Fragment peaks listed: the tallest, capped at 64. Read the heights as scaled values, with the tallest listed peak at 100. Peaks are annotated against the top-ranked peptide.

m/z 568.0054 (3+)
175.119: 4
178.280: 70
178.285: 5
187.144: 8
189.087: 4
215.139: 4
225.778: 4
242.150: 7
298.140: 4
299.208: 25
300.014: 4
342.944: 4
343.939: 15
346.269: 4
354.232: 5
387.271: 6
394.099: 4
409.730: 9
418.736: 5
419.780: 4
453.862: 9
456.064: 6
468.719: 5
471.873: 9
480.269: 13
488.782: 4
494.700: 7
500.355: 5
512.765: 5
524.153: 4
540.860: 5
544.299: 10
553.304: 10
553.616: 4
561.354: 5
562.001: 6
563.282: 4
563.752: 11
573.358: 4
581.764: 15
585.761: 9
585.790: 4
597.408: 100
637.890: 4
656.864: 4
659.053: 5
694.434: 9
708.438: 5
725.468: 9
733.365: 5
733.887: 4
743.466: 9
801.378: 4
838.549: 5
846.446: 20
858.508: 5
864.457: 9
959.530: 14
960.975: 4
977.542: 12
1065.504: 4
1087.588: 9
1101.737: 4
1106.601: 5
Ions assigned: 175.119 y1 +R | 387.271 y3 +IV | 500.355 y4 +L | 597.408 y5 +P | 299.208 y5^2 | 725.468 y6 +Q | 838.549 y7 +L | 419.780 y7^2 | 573.358 y10^2 +HGI | 743.466 y13^2 +VLQ | 864.457 b8 | 977.542 b9 +L | 553.304 b10^2 +Q | 708.438 y6-17 | 298.140 b3-18 | 733.365 b7-18 | 846.446 b8-18 | 959.530 b9-18 | 480.269 b9-18^2 | 1087.588 b10-18 | 544.299 b10-18^2 | 189.087 a2 | 562.001 parent-18^3 | 242.150 LQ internal
Top hit: ESVLQHGILQPLIVR (almost certain, 99%)
Modifications: none; Calculated mass: 1700.9937 Da; Precursor error: +0.4 ppm; Share of listed intensity explained: 50%; From protein: Stage 0 sporulation protein J (spo0J, P26497)

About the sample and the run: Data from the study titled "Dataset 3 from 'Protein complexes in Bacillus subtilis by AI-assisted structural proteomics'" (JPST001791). The sample derives from Bacillus subtilis subsp. subtilis str. 168. Sample details: strain: 168; material: cells, soluble proteome; treatment: in-cell crosslinking with DSSO; extract: crosslinked peptides enriched by cation exchange and size exclusion chromatography. Digestion protease: trypsin. Instrument of acquisition: Orbitrap Fusion Lumos.